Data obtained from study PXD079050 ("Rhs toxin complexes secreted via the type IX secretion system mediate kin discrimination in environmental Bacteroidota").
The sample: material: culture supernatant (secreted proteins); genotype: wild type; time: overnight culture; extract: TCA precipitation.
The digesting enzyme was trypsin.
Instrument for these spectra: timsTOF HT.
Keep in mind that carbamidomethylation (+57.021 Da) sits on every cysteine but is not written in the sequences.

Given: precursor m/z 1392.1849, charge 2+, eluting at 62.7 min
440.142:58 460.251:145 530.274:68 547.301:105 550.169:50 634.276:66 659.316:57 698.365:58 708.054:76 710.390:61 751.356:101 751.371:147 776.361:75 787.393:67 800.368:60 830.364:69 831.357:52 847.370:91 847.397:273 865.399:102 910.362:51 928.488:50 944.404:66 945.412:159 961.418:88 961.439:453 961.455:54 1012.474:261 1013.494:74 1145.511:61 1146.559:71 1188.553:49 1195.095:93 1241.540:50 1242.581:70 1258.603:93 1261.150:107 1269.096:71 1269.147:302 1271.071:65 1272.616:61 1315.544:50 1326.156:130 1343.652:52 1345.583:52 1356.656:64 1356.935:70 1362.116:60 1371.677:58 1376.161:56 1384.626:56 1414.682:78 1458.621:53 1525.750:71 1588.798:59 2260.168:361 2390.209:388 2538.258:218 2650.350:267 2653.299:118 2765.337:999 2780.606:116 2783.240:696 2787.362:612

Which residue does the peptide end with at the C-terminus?
D, that is, aspartate.

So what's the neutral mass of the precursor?
Subtract 1.00728 from the m/z and multiply the result by 2: 2782.355 Da.

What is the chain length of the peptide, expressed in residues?
Its length is 25 residues.

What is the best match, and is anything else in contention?
VFNVSDNANPSLISEAIFNKVEFND [99%]

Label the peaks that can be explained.
460.251  b4
751.356  y6
776.361  b7
830.364  b8-NH3
847.397  b8
865.399  y7
944.404  b9-NH3
961.439  b9
1012.474  y8
1145.511  b11
1195.095  b22++
1258.603  b12
1269.096  y23++
1371.677  b13
1525.750  y13
2260.168  b21
2650.350  b24

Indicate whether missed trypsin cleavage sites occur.
Yes; the enzyme missed 1, after K20.

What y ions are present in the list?
y6, y7, y8, y13 and y23.

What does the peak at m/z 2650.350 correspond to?
The peak at m/z 2650.350 is assigned to b24, which represents the first 24 residues (VFNVSDNANPSLISEAIFNKVEFN), charge 1+.